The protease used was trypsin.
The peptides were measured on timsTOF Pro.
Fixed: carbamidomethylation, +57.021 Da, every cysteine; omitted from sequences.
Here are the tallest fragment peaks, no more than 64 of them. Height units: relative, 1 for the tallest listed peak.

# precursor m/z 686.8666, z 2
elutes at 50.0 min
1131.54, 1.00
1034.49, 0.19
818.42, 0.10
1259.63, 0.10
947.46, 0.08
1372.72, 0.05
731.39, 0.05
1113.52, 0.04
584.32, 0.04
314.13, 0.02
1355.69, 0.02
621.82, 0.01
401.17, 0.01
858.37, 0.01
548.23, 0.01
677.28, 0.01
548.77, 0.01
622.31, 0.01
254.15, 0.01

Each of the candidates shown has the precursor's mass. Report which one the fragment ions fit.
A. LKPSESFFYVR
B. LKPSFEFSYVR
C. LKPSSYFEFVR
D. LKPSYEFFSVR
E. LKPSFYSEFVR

A, which is LKPSESFFYVR. Matched b and y ions by option: 7 for A, 4 for B, 4 for C, 4 for D and 4 for E.

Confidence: 0.99
Fragment ions:
| m/z | ion |
|---|---|
| 584.32 | y4 |
| 731.39 | y5 |
| 818.42 | y6 |
| 947.46 | y7 |
| 1034.49 | y8 |
| 1131.54 | y9 |
| 1259.63 | y10 |
| 1113.52 | y9-H2O |
| 1372.72 | precursor |
| 314.13 | PSE internal |
| 401.17 | PSES internal |
| 548.23 | PSESF internal |